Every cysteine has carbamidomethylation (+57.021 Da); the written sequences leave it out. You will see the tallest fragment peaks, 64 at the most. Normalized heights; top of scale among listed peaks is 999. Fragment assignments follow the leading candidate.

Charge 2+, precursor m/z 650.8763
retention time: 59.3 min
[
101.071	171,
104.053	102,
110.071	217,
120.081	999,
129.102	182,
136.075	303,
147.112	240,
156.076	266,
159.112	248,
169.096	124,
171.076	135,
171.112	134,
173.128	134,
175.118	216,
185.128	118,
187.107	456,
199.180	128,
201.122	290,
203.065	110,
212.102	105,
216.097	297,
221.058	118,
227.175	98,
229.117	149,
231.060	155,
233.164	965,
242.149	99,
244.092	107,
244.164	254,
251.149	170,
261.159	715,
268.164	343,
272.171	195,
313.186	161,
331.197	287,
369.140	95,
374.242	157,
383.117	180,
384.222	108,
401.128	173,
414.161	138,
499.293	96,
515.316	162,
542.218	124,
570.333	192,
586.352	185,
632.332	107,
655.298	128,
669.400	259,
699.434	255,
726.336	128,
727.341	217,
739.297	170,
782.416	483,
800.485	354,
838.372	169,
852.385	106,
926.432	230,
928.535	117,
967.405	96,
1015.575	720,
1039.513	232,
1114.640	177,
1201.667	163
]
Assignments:
y(1) +K	147.112
y(2) +P	244.164
y(3) +S	331.197
y(5) +AL	515.316
y(6) +A	586.352
y(7) +L	699.434
y(8) +T	800.485
y(9) +Q	928.535
y(10) +S	1015.575
y(11) +V	1114.640
y(12) +S	1201.667
b(2) +VS	187.107
y(1)-H2O	129.102
y(3)-H2O	313.186
b(2)-H2O	169.096
b(3)-H2O	268.164
a(2)	159.112
imm(Q)	101.071
Best candidate: VSVSQTLAALSPK (almost certain)
Modified residues: none | Calculated mass: 1299.7398 Da | Precursor mass error: -1.4 ppm | Explained intensity: 32% | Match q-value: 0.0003 | Protein: Uncharacterized protein LOC116303762 (LOC116303762, A0A6P8ISL7) | Location: 348-360 | Measured neutral mass: 1299.738 Da | Residues the ladder does not order: A9-L10
Apparently also in the isolation window: LFLAQALQEEH, charge 2, m/z 649.84; its peaks: y(1) 156.076, b(2) 261.159, b(3) 374.242, y(3) 414.161, y(4) 542.218, y(5) 655.298, y(6) 726.336

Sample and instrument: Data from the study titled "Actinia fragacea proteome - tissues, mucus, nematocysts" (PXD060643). This sample is of Actinia fragacea origin. The protein sample was treated with trypsin for digestion. Tandem mass spectra were obtained on Q Exactive HF.